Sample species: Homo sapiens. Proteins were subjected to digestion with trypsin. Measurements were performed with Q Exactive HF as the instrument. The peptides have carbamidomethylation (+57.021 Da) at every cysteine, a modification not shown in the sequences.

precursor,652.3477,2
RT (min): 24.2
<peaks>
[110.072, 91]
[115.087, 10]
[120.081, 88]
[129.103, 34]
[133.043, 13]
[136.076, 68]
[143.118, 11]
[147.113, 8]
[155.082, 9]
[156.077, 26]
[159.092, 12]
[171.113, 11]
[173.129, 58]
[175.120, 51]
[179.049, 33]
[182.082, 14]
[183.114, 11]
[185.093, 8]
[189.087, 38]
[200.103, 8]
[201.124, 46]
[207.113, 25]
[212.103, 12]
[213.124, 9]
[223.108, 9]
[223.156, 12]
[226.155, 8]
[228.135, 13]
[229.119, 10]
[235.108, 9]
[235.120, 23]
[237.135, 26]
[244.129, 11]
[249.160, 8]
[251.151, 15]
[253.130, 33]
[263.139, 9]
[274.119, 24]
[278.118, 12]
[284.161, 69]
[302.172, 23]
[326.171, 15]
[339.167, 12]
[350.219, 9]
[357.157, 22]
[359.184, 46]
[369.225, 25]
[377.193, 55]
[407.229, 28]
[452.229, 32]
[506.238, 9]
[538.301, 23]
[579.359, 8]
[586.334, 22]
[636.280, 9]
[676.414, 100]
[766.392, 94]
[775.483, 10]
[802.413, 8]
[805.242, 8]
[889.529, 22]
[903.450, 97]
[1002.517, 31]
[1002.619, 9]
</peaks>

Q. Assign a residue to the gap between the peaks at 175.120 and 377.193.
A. A residue mass of 202.074, that of tryptophan (W) with oxidation, matches the observed gap of 202.073.

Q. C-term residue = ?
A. R = arginine.

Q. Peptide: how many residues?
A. It has 10 residues.

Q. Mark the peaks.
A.
ion	m/z
y6	903.450
y5	766.392
immonium H	110.072
immonium F	120.081
b3-H2O	284.161
internal SI-CO	173.129
y2	377.193
y1	175.120
internal SI	201.124
y2-H2O	359.184
b2	189.087
y6 2+	452.229
y7	1002.517
internal VH	237.135
b3	302.172
b5	538.301
internal HL	251.151
internal HL-CO	223.156
immonium W	159.092
internal SI-H2O	183.114
internal IVH	350.219
y4-NH3	636.280
y3	506.238

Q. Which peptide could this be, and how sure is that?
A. TSIVHLFEW(ox)R (0.90)

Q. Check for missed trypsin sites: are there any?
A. The peptide contains none.